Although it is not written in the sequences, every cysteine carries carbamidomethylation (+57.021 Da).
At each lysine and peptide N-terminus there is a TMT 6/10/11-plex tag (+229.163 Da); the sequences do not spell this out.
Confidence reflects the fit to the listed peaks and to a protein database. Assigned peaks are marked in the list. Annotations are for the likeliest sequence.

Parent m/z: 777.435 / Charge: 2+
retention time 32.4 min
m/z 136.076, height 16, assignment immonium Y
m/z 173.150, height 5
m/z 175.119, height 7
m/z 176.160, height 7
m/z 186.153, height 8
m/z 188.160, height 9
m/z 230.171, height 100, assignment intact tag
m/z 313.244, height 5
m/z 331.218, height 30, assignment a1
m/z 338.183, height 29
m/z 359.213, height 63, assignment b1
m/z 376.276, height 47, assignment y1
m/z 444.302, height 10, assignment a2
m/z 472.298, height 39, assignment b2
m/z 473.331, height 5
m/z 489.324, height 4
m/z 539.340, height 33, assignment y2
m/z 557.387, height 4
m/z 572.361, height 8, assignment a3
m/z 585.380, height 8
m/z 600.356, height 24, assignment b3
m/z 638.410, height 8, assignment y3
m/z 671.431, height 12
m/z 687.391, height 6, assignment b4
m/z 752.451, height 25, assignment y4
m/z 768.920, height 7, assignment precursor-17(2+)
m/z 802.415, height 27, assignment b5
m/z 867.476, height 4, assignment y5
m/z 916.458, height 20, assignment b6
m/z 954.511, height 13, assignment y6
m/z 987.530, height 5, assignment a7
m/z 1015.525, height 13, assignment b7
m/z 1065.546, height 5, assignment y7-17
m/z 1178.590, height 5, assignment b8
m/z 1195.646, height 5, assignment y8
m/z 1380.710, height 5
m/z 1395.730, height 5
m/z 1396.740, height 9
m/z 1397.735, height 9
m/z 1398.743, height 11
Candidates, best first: {"ELQSDNVYK": "confident, 99%"}
Mods: only the fixed ones | Monoisotopic mass: 1552.8503 Da | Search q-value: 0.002 | Source protein: Nebulin (Neb, A0A571BF58) | Location: 4344-4352 | Precursor neutral mass: 1552.855 Da | Order not fixed by the main ion series: none

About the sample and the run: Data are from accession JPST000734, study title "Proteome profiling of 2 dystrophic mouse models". The origin of the sample is Mus musculus. The proteins were cleaved with trypsin. Tandem mass spectra were obtained on Q Exactive by means of HCD fragmentation.